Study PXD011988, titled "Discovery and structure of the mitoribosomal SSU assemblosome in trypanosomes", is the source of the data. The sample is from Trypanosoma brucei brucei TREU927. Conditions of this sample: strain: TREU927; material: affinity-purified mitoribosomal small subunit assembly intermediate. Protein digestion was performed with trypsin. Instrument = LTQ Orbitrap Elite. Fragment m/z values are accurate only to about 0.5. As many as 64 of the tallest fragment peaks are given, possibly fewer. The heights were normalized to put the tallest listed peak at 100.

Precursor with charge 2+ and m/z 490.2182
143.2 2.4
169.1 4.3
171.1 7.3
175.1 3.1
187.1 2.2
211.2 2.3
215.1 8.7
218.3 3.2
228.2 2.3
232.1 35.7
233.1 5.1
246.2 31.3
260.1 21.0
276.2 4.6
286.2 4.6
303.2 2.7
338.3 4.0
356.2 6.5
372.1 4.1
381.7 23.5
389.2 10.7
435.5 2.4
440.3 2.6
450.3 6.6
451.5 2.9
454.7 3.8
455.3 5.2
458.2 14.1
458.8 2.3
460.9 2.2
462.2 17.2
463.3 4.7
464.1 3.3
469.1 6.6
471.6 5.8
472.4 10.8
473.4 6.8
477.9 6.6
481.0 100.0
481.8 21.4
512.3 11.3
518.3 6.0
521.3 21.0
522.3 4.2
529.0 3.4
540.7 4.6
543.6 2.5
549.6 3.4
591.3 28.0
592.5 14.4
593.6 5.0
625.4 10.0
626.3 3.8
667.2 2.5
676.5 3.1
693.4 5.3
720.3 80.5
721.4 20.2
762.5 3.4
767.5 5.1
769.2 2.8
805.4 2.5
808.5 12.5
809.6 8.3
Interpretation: C(+57.02)VEEWTR (confident, 99%)
Formula: C41H62N12O14S | Calculated mass: 978.4229 Da | Precursor mass error: -1.1 ppm | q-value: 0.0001 | Source protein: Uncharacterized protein (Tb07.8P12.850, Q57TZ8) | Precursor neutral mass: 978.422 Da
Assignments: 481.0 [prec-H2O²⁺], 720.3 [y5], 232.1 [a2], 591.3 [y4], 260.1 [b2], 721.4 [y5+i], 462.2 [y3], 592.5 [y4+i], 389.2 [b3], 518.3 [b4], 463.3 [y3+i], 276.2 [y2], 175.1 [y1], 805.4 [b6]